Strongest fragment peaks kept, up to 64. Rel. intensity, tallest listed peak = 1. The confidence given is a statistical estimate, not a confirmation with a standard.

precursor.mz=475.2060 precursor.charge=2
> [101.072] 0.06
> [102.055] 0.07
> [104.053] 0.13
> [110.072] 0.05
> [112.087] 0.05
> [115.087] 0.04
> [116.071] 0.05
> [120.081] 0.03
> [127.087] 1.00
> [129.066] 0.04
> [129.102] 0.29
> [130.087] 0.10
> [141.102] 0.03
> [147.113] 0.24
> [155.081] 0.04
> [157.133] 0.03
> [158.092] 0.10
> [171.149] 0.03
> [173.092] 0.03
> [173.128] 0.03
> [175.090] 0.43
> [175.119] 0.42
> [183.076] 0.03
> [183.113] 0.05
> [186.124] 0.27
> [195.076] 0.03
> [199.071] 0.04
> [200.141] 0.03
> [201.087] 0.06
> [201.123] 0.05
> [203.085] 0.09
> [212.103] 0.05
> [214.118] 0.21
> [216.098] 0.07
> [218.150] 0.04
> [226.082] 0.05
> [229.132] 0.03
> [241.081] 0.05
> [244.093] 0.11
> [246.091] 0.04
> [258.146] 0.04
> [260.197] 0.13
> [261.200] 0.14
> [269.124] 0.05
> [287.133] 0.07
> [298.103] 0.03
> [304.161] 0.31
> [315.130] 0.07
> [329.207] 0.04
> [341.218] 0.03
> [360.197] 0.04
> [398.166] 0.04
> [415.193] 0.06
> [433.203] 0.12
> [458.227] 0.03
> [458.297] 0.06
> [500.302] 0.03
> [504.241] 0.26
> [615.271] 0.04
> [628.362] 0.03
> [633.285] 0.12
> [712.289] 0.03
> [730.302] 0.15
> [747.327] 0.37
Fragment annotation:
175.119 → y1
304.161 → y2
433.203 → y3
504.241 → y4
633.285 → y5
747.327 → y6
203.085 → b2
158.092 → y1-NH3
287.133 → y2-NH3
415.193 → y3-H2O
615.271 → y5-H2O
730.302 → y6-NH3
175.090 → a2
315.130 → int(NEA)
102.055 → immonium E
104.053 → immonium M
112.087 → immonium R-NH3
Likeliest peptide: AMNEAEER
Est. probability: 0.99
Chemical formula: C36H60N12O16S
Share of listed intensity explained: 42%
Bond coverage: 6 of 7
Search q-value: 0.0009
Neutral mass: 948.397 Da

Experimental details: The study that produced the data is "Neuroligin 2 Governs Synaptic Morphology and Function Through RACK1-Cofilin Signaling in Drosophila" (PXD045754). Taxon: Drosophila melanogaster. Conditions of this sample: extract: affinity pull-down. The protein sample was treated with trypsin for digestion. Setup: Q Exactive, HCD.